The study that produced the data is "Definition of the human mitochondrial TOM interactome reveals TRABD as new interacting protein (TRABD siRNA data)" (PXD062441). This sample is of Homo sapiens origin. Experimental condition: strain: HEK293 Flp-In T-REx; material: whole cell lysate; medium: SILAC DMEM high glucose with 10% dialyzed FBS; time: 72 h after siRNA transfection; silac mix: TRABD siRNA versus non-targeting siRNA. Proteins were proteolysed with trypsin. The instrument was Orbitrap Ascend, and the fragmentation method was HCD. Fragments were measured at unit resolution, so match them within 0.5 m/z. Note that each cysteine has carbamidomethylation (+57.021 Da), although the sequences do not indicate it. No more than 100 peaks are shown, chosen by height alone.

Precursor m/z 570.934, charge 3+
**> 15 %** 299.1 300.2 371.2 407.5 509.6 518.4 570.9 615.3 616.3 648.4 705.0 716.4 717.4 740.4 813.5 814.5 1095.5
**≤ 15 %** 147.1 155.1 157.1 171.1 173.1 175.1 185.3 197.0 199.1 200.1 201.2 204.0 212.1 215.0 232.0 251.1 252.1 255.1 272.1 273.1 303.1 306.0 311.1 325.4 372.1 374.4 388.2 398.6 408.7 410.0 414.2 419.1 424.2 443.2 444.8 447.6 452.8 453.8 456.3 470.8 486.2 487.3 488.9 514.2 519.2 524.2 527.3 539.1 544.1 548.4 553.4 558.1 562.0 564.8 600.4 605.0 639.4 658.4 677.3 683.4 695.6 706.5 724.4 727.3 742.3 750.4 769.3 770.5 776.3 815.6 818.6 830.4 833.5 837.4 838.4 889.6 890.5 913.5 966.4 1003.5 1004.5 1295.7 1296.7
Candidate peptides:
  ACALSIEESCR[Label:13C(6)15N(4)]PGDK[Label:13C(6)15N(2)] (confidence 0.99)
Calculated monoisotopic mass: 1709.7832 Da
Cleavages seen: 10 of 14
Neutral mass: 1709.780 Da
Fragment ions:
155.1  y1
232.0  b2
303.1  b3
424.2  y4
486.2  b5-NH3
548.4  y9++
605.0  y10++
648.4  y11++
705.0  y12++
727.3  b7-H2O
740.4  y13++
750.4  y6
837.4  y7
838.4  y7 isotope
966.4  y8
1095.5  y9
1295.7  y11